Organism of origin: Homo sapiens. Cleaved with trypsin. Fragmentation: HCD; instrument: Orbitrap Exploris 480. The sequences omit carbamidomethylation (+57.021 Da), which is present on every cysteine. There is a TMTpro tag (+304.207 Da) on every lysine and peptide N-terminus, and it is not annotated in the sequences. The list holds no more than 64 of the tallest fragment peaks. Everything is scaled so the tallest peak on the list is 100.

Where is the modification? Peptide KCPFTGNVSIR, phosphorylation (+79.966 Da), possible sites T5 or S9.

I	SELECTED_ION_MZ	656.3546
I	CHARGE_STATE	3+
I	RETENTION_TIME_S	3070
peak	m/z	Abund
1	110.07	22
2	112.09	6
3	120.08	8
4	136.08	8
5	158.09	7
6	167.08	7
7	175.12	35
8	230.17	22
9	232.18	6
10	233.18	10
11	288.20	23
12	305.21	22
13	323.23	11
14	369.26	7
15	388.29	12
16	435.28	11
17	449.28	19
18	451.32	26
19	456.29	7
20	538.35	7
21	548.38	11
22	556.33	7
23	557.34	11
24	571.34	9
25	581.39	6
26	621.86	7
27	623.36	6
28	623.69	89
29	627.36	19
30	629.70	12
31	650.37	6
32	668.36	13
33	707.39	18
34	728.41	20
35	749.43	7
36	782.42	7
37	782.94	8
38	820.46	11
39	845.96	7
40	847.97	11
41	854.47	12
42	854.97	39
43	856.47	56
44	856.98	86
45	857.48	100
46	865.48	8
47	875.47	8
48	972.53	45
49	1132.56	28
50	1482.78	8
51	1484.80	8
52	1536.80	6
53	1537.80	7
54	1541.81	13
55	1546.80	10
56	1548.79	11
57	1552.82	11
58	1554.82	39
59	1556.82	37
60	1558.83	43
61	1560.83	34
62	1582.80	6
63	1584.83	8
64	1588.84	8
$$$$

S9 is the modified position, so the peptide reads KCPFTGNVS[Phospho]IR. Checked against b5²⁺ at 621.86, b6²⁺ at 650.37 and b7²⁺ at 707.39: S9 fits, no fit for T5.

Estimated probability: 0.99
Matched peaks:
- precursor-H3PO4³⁺, 623.69
- y9-H3PO4, 972.53
- y1, 175.12
- y10-H3PO4, 1132.56
- y2, 288.20
- cleaved tag, 305.21
- y7-H3PO4, 728.41
- b2²⁺, 449.28
- y6-H3PO4, 627.36
- b7²⁺, 707.39
- b4²⁺, 571.34
- immonium F, 120.08
- y8-H3PO4, 875.47
- b5²⁺, 621.86
- y1-NH3, 158.09
- b1²⁺, 369.26
- y4-H3PO4, 456.29
- b6²⁺, 650.37
- immonium R-NH3, 112.09